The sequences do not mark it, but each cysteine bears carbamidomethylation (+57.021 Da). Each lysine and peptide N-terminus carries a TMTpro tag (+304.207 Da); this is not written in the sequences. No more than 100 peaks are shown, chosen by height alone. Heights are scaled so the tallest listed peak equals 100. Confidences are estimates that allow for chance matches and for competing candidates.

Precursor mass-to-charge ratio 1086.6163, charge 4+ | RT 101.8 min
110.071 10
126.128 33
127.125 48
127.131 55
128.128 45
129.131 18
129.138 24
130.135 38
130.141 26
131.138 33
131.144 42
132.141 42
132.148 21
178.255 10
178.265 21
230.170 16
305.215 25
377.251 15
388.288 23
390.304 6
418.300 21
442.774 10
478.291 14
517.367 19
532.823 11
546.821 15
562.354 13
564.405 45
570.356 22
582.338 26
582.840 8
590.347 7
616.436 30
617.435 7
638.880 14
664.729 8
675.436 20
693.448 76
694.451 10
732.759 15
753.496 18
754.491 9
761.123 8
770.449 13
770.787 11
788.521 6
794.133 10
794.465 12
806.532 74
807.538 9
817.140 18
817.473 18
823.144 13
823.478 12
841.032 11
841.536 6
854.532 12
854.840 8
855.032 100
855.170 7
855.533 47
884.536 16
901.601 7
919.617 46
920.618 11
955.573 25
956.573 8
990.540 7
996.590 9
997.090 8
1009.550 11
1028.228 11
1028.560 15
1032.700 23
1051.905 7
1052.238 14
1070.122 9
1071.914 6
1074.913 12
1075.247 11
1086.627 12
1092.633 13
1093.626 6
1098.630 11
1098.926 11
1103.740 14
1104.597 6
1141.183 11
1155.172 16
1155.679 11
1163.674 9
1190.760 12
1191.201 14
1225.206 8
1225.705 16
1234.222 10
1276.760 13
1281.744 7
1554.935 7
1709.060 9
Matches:
#1 IVVHMAHALKPGEFGLASICNGGGGASALLIEKL, 99%
Molecular formula: C177[13C]21H327N45[15N]6O52S2; Monoisotopic mass: 4342.4479 Da; Precursor mass error: -2.7 ppm; Cleavages seen: 24 of 33; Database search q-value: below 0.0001; Observed mass: 4342.436 Da
What each peak is: Imm-H = 110.071 | reporter ion = 126.128 | reporter ion = 127.125 | reporter ion = 127.131 | reporter ion = 128.128 | reporter ion = 129.131 | reporter ion = 129.138 | reporter ion = 130.135 | reporter ion = 130.141 | reporter ion = 131.138 | reporter ion = 131.144 | reporter ion = 132.141 | reporter ion = 132.148 | cleaved tag = 305.215 | b4(2+) = 377.251 | a1 = 390.304 | b1 = 418.300 | b5(2+) = 442.774 | b6(2+) = 478.291 | b2 = 517.367 | b7(2+) = 546.821 | internal EK = 562.354 | y2 = 564.405 | b10(3+) = 570.356 | b8(2+) = 582.338 | b8(2+) 13C = 582.840 | b3 = 616.436 | internal ALK = 617.435 | b9(2+) = 638.880 | b13(3+) = 664.729 | y3-H2O = 675.436 | y3 = 693.448 | y3 13C = 694.451 | b15(3+) = 732.759 | b4 = 753.496 | internal HALK = 754.491 | b16(3+) = 770.449 | b16(3+) 13C = 770.787 | y4-H2O = 788.521 | b17(3+) = 794.133 | b17(3+) 13C = 794.465 | y4 = 806.532 | y4 13C = 807.538 | b18(3+) = 823.144 | b18(3+) 13C = 823.478 | b10(2+) = 855.032 | b10(2+) 13C = 855.533 | b5 = 884.536 | y5-H2O = 901.601 | y5 = 919.617 | y5 13C = 920.618 | b6 = 955.573 | b6 13C = 956.573 | b13(2+) = 996.590 | b13(2+) 13C = 997.090 | y18-NH3(2+) = 1009.550 | b25(3+) = 1028.228 | b25(3+) 13C = 1028.560 | y6 = 1032.700 | b26(3+) = 1051.905 | b26(3+) 13C = 1052.238 | b14(2+) = 1070.122 | precursor(4+) = 1086.627 | b7 = 1092.633 | b7 13C = 1093.626 | b15(2+) = 1098.630 | y7 = 1103.740 | b28(3+) = 1104.597 | b16(2+) = 1155.172 | b16(2+) 13C = 1155.679 | b8 = 1163.674 | y8 = 1190.760 | b18-H2O(2+) = 1225.206 | b18-NH3(2+) = 1225.705 | b18(2+) = 1234.222 | b9 = 1276.760 | b19-H2O(2+) = 1281.744 | b10 = 1709.060

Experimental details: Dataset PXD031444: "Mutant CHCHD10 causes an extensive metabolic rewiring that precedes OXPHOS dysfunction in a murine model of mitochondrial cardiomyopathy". The specimen is from Mus musculus. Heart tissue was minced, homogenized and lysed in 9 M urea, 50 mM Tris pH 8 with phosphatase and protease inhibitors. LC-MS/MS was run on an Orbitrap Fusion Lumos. The sample: material: heart. Enzyme used for proteolysis: trypsin. These are HCD spectra acquired on Orbitrap Fusion Lumos.